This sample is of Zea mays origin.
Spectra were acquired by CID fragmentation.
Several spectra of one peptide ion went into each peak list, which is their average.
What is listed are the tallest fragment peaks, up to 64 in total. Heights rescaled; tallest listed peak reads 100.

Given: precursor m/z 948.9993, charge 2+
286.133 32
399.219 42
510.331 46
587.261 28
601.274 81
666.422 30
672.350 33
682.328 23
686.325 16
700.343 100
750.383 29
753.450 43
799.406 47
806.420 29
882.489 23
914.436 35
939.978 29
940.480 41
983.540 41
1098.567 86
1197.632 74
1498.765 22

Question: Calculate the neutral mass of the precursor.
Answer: Neutral mass = 2 × (m/z − 1.00728) = 1895.984 Da.

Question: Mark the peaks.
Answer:
510.331 → y4
666.422 → y6
753.450 → y7
882.489 → y8
983.540 → y9
1098.567 → y10
1197.632 → y11
1498.765 → y14
806.420 → y15++
286.133 → b3
399.219 → b4
601.274 → b6
700.343 → b7
799.406 → b8
914.436 → b9
682.328 → b7-H2O
672.350 → a7
939.978 → prec-H2O++
940.480 → prec-NH3++

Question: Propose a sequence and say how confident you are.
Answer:
1) VGEISDVVDTESGVHIIK | confident

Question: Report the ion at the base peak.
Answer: Identity of m/z 700.343: b7 - the first 7 residues (VGEISDV), charge 1+.